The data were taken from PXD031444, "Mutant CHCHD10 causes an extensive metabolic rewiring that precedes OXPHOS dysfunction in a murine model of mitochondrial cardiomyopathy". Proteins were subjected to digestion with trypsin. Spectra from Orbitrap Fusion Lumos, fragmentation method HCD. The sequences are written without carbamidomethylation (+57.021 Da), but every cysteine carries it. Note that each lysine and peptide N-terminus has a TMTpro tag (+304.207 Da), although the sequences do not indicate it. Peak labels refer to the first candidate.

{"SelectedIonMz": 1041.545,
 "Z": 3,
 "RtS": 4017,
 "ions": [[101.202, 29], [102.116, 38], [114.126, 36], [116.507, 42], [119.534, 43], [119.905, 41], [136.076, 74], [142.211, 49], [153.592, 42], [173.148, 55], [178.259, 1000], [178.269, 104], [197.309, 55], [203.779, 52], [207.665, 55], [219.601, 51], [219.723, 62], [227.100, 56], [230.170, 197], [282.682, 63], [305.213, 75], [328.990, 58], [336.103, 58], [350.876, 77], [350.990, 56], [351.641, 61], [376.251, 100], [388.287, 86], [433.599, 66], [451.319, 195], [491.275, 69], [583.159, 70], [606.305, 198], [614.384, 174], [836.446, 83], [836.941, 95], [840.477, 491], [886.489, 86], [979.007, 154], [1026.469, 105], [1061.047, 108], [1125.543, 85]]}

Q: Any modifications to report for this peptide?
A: No modification to report.

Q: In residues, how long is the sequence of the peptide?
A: Peptide length = 18 residues.

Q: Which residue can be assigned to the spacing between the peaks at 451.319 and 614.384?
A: Observed 163.065, residue mass 163.063, matched to tyrosine (Y).

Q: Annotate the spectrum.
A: 840.477 -> y4 | 606.305 -> b3 | 451.319 -> y1 | 614.384 -> y2 | 979.007 -> b12 2+ | 1026.469 -> b6 | 376.251 -> b1 | 836.941 -> b9 2+ isotope | 1125.543 -> b7 | 836.446 -> b9 2+ | 305.213 -> whole tag | 136.076 -> imm(Y) | 491.275 -> b2

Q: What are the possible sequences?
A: ADDYEQVKNVADYYPEYK
Conf.: secure

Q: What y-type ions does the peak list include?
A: y1, y2 and y4.

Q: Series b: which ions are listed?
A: b1, b2, b3, b6, b7, b9 and b12.